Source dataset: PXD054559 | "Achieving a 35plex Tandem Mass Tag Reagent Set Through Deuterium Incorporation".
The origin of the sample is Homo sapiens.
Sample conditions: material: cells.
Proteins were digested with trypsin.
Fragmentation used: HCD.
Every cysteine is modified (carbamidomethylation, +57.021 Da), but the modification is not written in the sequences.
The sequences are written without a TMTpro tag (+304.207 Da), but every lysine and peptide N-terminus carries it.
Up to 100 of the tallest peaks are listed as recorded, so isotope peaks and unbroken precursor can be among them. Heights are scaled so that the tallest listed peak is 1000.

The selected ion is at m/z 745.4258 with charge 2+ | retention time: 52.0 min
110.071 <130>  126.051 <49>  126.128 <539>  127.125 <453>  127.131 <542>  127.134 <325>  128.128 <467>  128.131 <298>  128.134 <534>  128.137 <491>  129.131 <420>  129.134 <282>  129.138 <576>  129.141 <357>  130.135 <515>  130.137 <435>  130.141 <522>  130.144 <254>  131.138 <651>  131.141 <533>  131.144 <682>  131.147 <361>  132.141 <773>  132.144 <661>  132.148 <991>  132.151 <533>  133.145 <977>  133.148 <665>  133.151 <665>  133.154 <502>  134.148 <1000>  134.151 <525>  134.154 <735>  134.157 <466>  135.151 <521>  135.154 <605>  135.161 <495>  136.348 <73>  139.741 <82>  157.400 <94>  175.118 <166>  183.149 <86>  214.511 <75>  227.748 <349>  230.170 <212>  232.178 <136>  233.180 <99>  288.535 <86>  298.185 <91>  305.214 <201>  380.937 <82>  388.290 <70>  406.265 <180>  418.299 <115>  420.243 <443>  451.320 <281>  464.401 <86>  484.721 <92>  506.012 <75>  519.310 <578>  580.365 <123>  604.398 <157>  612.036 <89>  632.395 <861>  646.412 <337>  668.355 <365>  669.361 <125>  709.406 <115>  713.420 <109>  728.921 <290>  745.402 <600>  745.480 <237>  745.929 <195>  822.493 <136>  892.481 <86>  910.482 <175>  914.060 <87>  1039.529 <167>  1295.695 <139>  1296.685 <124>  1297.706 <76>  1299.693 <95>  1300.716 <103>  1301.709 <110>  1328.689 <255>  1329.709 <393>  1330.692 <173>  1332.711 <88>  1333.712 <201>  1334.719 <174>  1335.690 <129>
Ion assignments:
126.128,tag reporter
127.125,tag reporter
127.131,tag reporter
127.134,tag reporter
128.128,tag reporter
128.131,tag reporter
128.134,tag reporter
128.137,tag reporter
129.131,tag reporter
129.134,tag reporter
129.138,tag reporter
129.141,tag reporter
130.135,tag reporter
130.137,tag reporter
130.141,tag reporter
130.144,tag reporter
131.138,tag reporter
131.141,tag reporter
131.144,tag reporter
131.147,tag reporter
132.141,tag reporter
132.144,tag reporter
132.148,tag reporter
132.151,tag reporter
133.145,tag reporter
133.148,tag reporter
133.151,tag reporter
133.154,tag reporter
134.148,tag reporter
134.151,tag reporter
134.154,tag reporter
134.157,tag reporter
135.151,tag reporter
135.154,tag reporter
135.161,tag reporter
305.214,cleaved tag
406.265,b1
451.320,y1
580.365,y2
668.355,b3
669.361,b3 iso1
709.406,y3
822.493,y4
892.481,b5-H2O
910.482,b5
1039.529,b6
ID: TFDLEEK 0.85; else TFDIEEK 0.10
These differ only by I and L, which have the same mass.
Calculated mass: 1488.8321 Da
Error: +3.3 ppm
Share of listed intensity explained: 72%
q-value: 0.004
Measured neutral mass: 1488.837 Da
Order not shown by the fragments: F2-D3